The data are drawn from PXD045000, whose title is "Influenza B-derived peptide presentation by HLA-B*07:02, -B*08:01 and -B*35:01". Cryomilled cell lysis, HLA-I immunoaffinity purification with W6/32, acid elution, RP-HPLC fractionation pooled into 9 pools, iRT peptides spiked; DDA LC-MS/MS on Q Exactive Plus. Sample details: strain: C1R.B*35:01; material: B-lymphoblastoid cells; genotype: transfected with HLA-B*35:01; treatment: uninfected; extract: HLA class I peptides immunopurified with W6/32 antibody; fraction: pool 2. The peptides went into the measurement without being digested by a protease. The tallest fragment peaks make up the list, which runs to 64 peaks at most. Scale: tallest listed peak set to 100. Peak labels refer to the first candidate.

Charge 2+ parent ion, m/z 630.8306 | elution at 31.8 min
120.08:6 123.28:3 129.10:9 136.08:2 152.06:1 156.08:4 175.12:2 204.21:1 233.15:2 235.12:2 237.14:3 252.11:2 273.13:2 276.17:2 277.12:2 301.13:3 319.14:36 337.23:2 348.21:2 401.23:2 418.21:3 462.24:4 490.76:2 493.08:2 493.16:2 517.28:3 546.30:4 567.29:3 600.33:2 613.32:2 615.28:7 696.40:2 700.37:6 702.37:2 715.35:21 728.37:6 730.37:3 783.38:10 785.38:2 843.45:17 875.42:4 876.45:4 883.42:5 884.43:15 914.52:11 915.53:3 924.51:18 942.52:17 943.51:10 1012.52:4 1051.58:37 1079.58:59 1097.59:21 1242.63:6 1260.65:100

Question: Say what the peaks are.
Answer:
immonium F 120.08
immonium Y 136.08
y2-H2O 301.13
y2 319.14
b3 401.23
y3 418.21
y4 546.30
b5 600.33
b6 715.35
b7 843.45
a8 914.52
b8-H2O 924.51
b8 942.52
a9 1051.58
b9 1079.58
precursor 1260.65

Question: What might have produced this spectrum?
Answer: FPRAQDKVHY
Match probability: 0.99

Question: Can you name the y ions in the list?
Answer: y2, y3 and y4.